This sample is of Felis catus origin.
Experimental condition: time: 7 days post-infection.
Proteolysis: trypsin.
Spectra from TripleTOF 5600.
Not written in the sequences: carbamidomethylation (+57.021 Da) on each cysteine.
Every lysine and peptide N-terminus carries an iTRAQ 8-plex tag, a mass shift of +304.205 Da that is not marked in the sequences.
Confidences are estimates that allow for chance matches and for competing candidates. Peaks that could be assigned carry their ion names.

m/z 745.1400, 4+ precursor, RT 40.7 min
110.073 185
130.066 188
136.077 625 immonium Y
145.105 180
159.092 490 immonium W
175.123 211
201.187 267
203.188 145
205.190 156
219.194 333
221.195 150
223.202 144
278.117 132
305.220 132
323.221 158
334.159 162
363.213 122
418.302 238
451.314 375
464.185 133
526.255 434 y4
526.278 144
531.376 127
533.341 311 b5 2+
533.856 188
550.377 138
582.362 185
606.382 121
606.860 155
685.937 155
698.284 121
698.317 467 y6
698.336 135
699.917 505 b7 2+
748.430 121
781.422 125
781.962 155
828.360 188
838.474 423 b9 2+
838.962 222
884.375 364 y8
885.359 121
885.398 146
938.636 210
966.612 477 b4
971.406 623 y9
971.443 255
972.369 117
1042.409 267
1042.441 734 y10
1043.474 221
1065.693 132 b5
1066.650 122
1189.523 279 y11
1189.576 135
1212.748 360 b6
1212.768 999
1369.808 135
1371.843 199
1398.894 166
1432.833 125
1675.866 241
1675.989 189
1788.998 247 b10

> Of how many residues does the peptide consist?
A total of 21 residues.

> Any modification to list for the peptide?
No, nothing to report.

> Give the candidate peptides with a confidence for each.
1. KGTAVFWYNLFASGEGDYSTR (99%)

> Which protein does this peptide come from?
Prolyl 4-hydroxylase subunit alpha-1 (P4HA1, A0ABI7YME2), residues 479 to 499.